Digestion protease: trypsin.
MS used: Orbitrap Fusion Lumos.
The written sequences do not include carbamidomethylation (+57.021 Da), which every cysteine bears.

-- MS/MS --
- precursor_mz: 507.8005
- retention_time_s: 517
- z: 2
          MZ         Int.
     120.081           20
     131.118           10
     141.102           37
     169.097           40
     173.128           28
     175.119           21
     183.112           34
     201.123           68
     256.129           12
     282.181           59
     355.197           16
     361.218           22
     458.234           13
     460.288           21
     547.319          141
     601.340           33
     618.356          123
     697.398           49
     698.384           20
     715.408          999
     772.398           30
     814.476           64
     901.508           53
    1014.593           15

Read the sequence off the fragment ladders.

Precursor m/z 507.8005, charge 2+, neutral mass 1013.586 Da.

y-ion ladder, read starting at the C-terminus, from H2O plus a proton (19.018):
y1 175.119: +156.101 = R
y 361.218: +186.099 = possibly W, or S + V
y 460.288: +99.070 = V
y 547.319: +87.031 = S
y 618.356: +71.037 = A
y 715.408: +97.052 = P
y 814.476: +99.068 = V
y 901.508: +87.032 = S
Mass difference, last y ion to MH+: 113.09 = L/I

These steps get as far as LSVPASV<gap 186.099>R, leaving the gaps open. Each L may be isoleucine.

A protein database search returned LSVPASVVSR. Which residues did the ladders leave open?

186.099 Da is VS, whose residues add up to 186.100.
Whole peptide: calculated 1013.587 Da, measured 1013.586.

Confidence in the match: confident, 99%
Annotation:
- int(PA-28), 141.102
- int(PA), 169.097
- a2, 173.128
- y1, 175.119
- b2-18, 183.112
- b2, 201.123
- int(PAS), 256.129
- b3-18, 282.181
- int(SVPA), 355.197
- y3, 361.218
- y4, 460.288
- y5, 547.319
- y6, 618.356
- y7-18, 697.398
- y7-17, 698.384
- y7, 715.408
- y8, 814.476
- y9, 901.508
- prec, 1014.593